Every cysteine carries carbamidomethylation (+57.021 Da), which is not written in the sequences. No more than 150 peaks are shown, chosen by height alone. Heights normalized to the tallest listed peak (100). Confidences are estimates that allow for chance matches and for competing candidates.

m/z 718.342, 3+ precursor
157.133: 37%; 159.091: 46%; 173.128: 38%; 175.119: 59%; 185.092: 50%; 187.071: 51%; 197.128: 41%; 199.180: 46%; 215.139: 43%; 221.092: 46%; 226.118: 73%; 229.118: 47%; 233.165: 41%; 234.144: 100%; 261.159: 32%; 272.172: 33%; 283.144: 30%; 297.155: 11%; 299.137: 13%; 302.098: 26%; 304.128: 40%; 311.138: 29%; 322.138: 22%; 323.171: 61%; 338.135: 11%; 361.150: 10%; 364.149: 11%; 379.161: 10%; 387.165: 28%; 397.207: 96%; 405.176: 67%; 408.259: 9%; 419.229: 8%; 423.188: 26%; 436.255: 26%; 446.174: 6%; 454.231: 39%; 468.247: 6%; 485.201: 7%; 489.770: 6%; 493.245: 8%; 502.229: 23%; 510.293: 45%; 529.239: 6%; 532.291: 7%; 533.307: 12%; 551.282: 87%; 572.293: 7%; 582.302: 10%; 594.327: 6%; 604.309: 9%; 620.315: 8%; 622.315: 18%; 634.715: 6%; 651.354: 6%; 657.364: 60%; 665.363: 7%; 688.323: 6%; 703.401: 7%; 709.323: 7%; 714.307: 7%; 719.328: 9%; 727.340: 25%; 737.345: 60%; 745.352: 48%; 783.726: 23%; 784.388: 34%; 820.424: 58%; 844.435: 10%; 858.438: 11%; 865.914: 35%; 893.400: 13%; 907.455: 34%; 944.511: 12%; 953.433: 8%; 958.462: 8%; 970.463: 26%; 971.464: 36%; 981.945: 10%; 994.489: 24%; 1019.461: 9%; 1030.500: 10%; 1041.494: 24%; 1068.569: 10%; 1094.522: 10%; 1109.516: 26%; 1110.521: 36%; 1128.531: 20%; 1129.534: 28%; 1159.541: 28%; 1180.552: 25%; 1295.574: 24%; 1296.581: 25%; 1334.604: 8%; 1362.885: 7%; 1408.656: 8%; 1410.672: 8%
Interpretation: YGTTPPQLDADSSYFLYSK
Estimated probability: 0.99
Mods: none | Molecular formula: C99H141N21O33 | Intensity explained: 47% | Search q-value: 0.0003 | Source protein: Ig-like domain-containing protein (A0A3Q1M3L6) | Species: Bos taurus | Observed mass: 2152.004 Da
Peaks accounted for: 234.144: y2, 397.207: y3, 551.282: PPQLD internal, 405.176: b4-18, 323.171: PPQ internal, 657.364: y5, 820.424: y6, 745.352: b7, 221.092: b2, 510.293: y4, 304.128: b3-18, 454.231: y7^2, 1110.521: y9 iso1, 865.914: y15^2, 907.455: y7, 1159.541: b11, 423.188: b4, 1109.516: y9, 302.098: DAD internal, 436.255: PPQL internal, 727.340: b7-18, 1180.552: y10, 1296.581: y11 iso1, 1295.574: y11, 994.489: y8, 502.229: b5-18, 322.138: b3, 858.438: b8, 338.135: SSY internal, 958.462: y17-17^2, 1408.656: y12, 485.201: SSYF internal

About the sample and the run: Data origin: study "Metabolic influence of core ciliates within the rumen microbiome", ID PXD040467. Organism(s): Bos taurus. The sample: material: rumen fluid; extract: SDS lysate, in-gel tryptic digest. The proteins had been digested by trypsin. The peptides were measured on Q Exactive HF.